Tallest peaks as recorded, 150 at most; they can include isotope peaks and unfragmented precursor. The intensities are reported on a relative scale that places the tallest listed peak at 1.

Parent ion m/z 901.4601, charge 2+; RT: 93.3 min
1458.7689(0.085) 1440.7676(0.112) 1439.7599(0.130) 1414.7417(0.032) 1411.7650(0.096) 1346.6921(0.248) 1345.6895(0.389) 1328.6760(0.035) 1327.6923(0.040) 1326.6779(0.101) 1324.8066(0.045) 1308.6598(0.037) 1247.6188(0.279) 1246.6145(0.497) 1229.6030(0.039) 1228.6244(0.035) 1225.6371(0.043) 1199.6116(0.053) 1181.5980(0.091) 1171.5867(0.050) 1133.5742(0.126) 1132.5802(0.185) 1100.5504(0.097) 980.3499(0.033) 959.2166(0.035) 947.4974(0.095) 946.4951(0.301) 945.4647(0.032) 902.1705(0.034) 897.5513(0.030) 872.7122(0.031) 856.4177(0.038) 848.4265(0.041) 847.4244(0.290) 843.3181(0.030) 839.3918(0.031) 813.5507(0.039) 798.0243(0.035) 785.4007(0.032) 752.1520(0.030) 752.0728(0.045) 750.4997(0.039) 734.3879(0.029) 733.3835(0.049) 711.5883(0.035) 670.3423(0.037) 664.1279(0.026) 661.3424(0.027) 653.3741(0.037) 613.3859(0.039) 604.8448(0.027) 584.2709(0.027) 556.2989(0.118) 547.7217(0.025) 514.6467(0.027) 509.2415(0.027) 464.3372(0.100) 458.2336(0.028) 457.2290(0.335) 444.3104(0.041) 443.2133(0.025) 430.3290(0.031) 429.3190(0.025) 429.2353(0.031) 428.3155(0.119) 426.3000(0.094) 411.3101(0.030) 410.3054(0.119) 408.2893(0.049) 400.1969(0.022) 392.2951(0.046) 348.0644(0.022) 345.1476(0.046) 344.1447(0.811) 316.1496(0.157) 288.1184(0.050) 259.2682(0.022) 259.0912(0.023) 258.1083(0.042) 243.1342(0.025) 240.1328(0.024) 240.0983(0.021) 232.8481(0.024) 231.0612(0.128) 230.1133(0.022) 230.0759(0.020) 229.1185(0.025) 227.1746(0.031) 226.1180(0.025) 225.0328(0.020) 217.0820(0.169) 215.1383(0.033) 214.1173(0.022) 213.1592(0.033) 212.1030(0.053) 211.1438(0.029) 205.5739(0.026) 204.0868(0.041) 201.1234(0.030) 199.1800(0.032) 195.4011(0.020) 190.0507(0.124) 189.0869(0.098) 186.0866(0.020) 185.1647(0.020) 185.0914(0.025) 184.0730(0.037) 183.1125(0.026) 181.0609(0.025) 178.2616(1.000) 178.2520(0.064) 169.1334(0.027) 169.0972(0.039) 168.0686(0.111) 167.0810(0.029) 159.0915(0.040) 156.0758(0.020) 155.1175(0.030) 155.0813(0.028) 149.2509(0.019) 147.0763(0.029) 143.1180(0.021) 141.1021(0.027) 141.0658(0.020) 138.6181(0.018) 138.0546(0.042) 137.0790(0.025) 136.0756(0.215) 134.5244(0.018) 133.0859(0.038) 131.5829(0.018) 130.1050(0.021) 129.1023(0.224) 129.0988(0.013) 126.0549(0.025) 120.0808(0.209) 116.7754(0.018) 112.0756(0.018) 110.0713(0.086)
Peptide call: DDIIVNWVNRTLSEAG (prob. 99%)
PTMs: none
Chemical formula: C78H124N22O27
Precursor mass error: +2.8 ppm
Explained intensity: 53%
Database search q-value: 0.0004
Protein: Plastin-3 (PLS3, P13797)
Residues: 521-536
Explained peaks: 147.0763 (y(2)), 733.3835 (y(7)), 847.4244 (y(8)), 946.4951 (y(9)), 1132.5802 (y(10)), 1246.6145 (y(11)), 1345.6895 (y(12)), 1458.7689 (y(13)), 231.0612 (b(2)), 344.1447 (b(3)), 457.2290 (b(4)), 556.2989 (b(5)), 670.3423 (b(6)), 856.4177 (b(7)), 1225.6371 (b(10)), 1326.6779 (b(11)), 1439.7599 (b(12)), 258.1083 (y(3)-H2O), 1229.6030 (y(11)-NH3), 839.3918 (b(7)-NH3), 1308.6598 (b(11)-H2O), 316.1496 (a(3)), 429.2353 (a(4)), 1411.7650 (a(12)), 183.1125 (LS-H2O internal), 185.1647 (IV-CO internal), 189.0869 (SE-CO internal), 199.1800 (II-CO internal), 201.1234 (LS internal), 213.1592 (IV internal), 214.1173 (VN internal), 215.1383 (TL internal), 217.0820 (SE internal), 227.1746 (II internal), 229.1185 (DI internal), 288.1184 (SEA internal), 400.1969 (VNW internal), 159.0915 (imm(W)), 345.1476 (b(3) isotope), 458.2336 (b(4) isotope), 734.3879 (y(7) isotope), 848.4265 (y(8) isotope), 947.4974 (y(9) isotope), 1133.5742 (y(10) isotope), 1247.6188 (y(11) isotope), 1327.6923 (b(11) isotope), 1346.6921 (y(12) isotope), 1440.7676 (b(12) isotope)

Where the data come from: Sampled organism(s): Homo sapiens. Experimental condition: material: brain tumor tissue; clinical group: medulloblastoma; extract: HLA class II immunoprecipitation (Tü39 and L243). Was there a digestion step? No, the peptides were measured without protease treatment. MS2 spectra: HCD, acquired on Orbitrap Fusion Lumos.